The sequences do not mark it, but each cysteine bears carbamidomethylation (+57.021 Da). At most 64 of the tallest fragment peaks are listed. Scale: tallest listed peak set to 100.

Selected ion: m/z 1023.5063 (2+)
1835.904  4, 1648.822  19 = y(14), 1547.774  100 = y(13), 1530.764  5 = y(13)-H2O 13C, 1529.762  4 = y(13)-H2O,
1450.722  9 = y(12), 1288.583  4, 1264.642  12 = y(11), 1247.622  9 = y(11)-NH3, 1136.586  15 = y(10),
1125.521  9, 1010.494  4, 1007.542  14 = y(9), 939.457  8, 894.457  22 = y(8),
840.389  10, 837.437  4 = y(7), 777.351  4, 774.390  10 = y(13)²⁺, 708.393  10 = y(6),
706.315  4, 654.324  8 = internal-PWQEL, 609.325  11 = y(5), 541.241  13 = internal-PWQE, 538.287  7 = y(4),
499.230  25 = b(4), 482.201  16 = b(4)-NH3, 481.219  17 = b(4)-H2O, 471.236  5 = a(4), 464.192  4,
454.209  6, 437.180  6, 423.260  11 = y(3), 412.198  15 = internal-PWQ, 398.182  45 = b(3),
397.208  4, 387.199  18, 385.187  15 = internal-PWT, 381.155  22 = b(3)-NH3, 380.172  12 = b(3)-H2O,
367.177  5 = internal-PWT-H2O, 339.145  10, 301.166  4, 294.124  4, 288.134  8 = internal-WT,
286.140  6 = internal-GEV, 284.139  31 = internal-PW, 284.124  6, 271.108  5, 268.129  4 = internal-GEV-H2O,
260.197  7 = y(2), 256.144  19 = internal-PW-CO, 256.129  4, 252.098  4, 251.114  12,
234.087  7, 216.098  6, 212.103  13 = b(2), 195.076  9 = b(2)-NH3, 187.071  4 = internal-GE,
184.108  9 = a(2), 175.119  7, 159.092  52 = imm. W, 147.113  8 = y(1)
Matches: {"NPWTPWQELGEVADYLK": "99%"}
Formula: C96H136N22O28; Precursor error: +4.2 ppm; Bonds covered: 15 of 16; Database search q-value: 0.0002; Protein match: TldD protein (tldD, B5Y9Y2); Protein positions: 109-125; Species: Coprothermobacter proteolyticus; Measured neutral mass: 2044.998 Da

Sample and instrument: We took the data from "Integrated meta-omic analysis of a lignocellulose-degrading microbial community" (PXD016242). Sample details: organism: SEM1b microbial consortium (Ruminiclostridium thermocellum, Coprothermobacter proteolyticus, Methanothermobacter thermautotrophicus and others); material: cells from culture; medium: spruce cellulose medium; time: 23 h. Proteolysis: trypsin. The fragmentation method was HCD, and the measurements were made on Q Exactive.